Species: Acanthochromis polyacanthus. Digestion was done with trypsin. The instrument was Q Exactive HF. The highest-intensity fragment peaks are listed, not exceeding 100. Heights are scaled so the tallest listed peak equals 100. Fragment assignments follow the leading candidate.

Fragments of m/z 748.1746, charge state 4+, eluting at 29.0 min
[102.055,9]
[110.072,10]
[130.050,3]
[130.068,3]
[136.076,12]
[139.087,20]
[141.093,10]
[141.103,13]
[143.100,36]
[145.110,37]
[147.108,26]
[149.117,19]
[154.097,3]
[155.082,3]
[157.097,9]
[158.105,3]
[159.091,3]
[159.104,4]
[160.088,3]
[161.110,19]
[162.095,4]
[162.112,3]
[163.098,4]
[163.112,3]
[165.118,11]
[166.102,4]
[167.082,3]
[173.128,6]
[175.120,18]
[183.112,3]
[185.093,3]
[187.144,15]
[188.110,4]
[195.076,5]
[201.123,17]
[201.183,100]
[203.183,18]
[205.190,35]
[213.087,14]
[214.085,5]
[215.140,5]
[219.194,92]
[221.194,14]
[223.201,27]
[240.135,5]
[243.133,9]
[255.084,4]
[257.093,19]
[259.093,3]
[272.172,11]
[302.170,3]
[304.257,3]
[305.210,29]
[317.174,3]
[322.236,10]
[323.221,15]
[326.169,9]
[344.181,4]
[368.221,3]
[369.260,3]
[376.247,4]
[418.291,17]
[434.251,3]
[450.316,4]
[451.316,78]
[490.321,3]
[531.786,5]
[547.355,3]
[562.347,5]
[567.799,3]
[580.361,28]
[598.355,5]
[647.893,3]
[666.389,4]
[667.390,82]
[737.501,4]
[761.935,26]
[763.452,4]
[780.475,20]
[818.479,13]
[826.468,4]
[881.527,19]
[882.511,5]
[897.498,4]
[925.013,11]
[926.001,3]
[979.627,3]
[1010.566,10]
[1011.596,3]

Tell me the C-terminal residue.
Lysine, K.

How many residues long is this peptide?
It has 19 residues.

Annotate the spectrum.
102.055 imm. E
302.170 internal TLS
305.210 whole tag
326.169 internal LET-18
344.181 internal LET
369.260 b1^2
451.316 y1
490.321 b3^2
562.347 y2-18
580.361 y2
647.893 b6^2
667.390 y3
737.501 b1
761.935 b8^2
763.452 y4-17
780.475 y4
818.479 b9^2
881.527 y5
925.013 b12-18^2
979.627 b3
1010.566 y6

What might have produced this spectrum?
(+304.21)-K(+304.21)LELSDNNLSGSLETLSEK(+304.21) (confidence 0.99)

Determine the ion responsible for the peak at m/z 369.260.
Peak at m/z 369.260, assigned b1^2: the first residue (K), charge 2+.

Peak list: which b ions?
b1, b3, b6, b8 and b9.

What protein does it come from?
Acidic leucine-rich nuclear phosphoprotein 32 family member (A0A3Q1FED2), residues 68 to 86.